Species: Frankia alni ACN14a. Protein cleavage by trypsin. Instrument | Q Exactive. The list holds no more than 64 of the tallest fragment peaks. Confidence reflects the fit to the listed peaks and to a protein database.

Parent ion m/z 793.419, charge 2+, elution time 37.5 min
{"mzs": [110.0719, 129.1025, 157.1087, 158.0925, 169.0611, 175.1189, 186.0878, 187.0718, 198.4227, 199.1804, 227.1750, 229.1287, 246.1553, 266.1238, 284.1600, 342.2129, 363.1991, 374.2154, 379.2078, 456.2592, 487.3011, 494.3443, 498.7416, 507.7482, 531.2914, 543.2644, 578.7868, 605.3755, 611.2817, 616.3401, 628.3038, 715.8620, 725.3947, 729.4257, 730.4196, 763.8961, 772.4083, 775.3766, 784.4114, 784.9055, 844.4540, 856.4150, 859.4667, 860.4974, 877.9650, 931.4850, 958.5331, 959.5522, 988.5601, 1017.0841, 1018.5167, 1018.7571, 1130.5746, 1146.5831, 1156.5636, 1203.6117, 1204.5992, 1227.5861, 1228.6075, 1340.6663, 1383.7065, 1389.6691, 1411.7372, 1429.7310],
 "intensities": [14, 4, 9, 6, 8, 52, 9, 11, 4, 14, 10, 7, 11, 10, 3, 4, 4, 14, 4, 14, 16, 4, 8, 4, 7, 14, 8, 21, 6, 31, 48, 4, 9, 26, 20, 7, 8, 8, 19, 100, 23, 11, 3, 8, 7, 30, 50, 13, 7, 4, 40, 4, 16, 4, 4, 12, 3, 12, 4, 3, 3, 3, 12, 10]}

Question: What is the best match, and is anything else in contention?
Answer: RVAEGDVESAAAALAR (confidence 0.99)

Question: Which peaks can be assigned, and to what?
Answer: y1-H2O = 157.11; y1-NH3 = 158.09; internal EG-H2O = 169.06; y1 = 175.12; internal EG = 187.07; y2-NH3 = 229.13; y2 = 246.16; y3-NH3 = 342.21; b4 = 456.26; b10-H2O 2+ = 498.74; b10 2+ = 507.75; b11 2+ = 543.26; b12 2+ = 578.79; b6-NH3 = 611.28; b6 = 628.30; y8 = 730.42; parent-H2O 2+ = 784.41; parent-NH3 2+ = 784.91; b8 = 856.42; y9 = 859.47; y10 = 958.53; y12 = 1130.57; b12 = 1156.56; b13 = 1227.59; b14 = 1340.67; b15 = 1411.74; y15 = 1429.73